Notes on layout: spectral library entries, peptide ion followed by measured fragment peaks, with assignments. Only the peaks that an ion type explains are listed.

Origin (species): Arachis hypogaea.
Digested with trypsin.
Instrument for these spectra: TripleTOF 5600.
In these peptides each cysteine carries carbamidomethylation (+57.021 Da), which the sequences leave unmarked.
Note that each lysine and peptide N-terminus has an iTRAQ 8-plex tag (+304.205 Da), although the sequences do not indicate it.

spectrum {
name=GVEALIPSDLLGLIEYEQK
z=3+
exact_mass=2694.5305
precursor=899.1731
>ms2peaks
300.118  29 "int. PSD"
451.318  35 "y1"
579.374  19 "y2"
590.343  23 "b3"
661.382  37 "b4"
708.410  20 "y3"
774.461  72 "b5"
871.481  27 "y4"
887.544  100 "b6"
1186.666  19 "b9"
}
Reliability: 0.99

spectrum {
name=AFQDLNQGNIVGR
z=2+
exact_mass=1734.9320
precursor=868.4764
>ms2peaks
305.212  23 "cleaved tag"
376.249  100 "b1"
495.323  21 "a2"
523.324  25 "b2"
615.361  23 "y6"
651.373  28 "b3"
766.398  72 "b4"
857.461  30 "y8"
970.533  76 "y9"
993.516  22 "b6"
1085.553  37 "y10"
1213.625  24 "y11"
1360.690  65 "y12"
}
Reliability: 0.99

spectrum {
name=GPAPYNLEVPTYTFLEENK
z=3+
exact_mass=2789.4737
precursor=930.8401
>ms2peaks
305.213  48 "cleaved tag"
451.322  100 "y1"
694.406  42 "y3"
790.449  36 "b5"
904.481  69 "b6"
936.516  33 "y5"
1017.568  69 "b7"
1146.622  66 "b8"
1184.663  30 "y7"
1245.672  51 "b9"
}
Reliability: 0.99

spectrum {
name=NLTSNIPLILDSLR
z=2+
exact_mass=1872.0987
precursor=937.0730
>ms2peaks
175.116  27 "y1"
305.210  37 "cleaved tag"
375.235  85 "y3"
419.254  100 "b1"
532.348  28 "b2"
633.392  23 "b3"
834.459  55 "b5"
926.570  53 "y8"
928.544  40 "prec-NH3^2"
}
Reliability: 0.99